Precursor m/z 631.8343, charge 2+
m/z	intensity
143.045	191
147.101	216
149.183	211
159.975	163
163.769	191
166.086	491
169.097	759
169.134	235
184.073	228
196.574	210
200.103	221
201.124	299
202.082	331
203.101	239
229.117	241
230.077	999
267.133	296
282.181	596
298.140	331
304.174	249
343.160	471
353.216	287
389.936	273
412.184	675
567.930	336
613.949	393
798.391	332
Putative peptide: NDISLPALATTF
Confidence in the match: moderate
Peak identities: 166.086 (y1), 202.082 (a2), 230.077 (b2), 267.133 (y2), 282.181 (int. LPA), 343.160 (b3), 353.216 (int. PALA), 412.184 (b4-H2O)

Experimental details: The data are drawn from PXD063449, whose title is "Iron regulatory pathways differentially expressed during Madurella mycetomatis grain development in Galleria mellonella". The sample comes from Madurella mycetomatis. Experimental condition: strain: MM55; material: mycelia; treatment: iron limitation; time: 7 days; medium: iron-deplete yeast nitrogen base with glucose and glutamine, pH 6.5; extract: SDS lysate, FASP tryptic digest. Proteolysis: trypsin. Note that the data were acquired on Q Exactive with HCD fragmentation.